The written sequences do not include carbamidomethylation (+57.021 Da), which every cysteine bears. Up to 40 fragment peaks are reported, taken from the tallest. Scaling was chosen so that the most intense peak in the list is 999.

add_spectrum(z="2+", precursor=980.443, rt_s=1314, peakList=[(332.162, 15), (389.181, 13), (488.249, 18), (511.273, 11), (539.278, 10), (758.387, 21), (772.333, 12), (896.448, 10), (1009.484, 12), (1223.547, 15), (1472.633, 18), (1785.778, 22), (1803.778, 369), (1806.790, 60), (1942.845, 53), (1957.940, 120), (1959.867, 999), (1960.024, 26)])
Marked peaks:
758.387,y6
1009.484,y8
1472.633,y12
772.333,y13^2+
1803.778,y15
488.249,b5
1785.778,b16
1959.867,parent
332.162,int(PYA)
Ranking:
1) GVPYASCTDNHTFSTFR - strong, 90%
Modifications: only the fixed ones
Monoisotopic mass: 1958.8581 Da
Share of listed intensity explained: 82%
Backbone bonds with an ion: 6 of 16
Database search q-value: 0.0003
Taxon: Mus musculus
Measured neutral mass: 1958.871 Da

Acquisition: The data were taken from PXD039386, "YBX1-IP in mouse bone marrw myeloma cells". Sample source (organism): Mus musculus. Experimental condition: material: bone marrow myeloma cells; treatment: immunoprecipitation with anti-YBX1 antibody; extract: YBX1 immunoprecipitate, in-gel trypsin digest. enzyme=trypsin. The peptide ions were fragmented by CID; the mass spectrometer was Q Exactive HF.